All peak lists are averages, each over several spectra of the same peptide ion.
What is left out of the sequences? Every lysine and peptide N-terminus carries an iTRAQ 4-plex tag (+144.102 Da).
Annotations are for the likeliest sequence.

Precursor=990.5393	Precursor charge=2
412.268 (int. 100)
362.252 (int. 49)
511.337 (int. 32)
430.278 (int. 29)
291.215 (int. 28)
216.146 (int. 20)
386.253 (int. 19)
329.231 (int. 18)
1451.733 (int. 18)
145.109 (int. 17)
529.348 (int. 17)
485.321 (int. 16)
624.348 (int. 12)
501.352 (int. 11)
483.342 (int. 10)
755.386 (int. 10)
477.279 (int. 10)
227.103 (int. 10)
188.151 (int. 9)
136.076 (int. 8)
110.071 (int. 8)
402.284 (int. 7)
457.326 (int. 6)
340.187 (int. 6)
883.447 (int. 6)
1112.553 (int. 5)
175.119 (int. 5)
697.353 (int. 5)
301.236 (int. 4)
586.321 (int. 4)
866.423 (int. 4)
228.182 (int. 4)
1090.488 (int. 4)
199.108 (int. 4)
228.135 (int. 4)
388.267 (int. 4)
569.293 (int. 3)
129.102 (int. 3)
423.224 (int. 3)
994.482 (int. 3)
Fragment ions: 291.215 = y1; 362.252 = y2; 477.279 = y3; 624.348 = y4; 755.386 = y5; 883.447 = y6; 1112.553 = y8; 1451.733 = y11; 216.146 = b1; 329.231 = b2; 430.278 = b3; 529.348 = b4; 866.423 = y6-NH3; 994.482 = y7-NH3; 412.268 = b3-H2O; 511.337 = b4-H2O; 188.151 = a1; 301.236 = a2; 402.284 = a3; 501.352 = a4; 199.108 = internal PE-CO; 227.103 = internal PE; 340.187 = internal PEL; 569.293 = internal PELTQ; 697.353 = internal PELTQQ; 145.109 = tag ion
Possible identities:
#1 ALTVPELTQQMFDAK	99%
Formula: C83[13C]6H146N20[15N]2O26S; Matched intensity: 82%; Cleavages seen: 11 of 14; Protein match: Tubulin beta chain (PF10_0084, Q7KQL5); Position in protein: 283-297; Taxon: Plasmodium falciparum

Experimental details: The sample analysed here came from Plasmodium falciparum. Fragmented using HCD.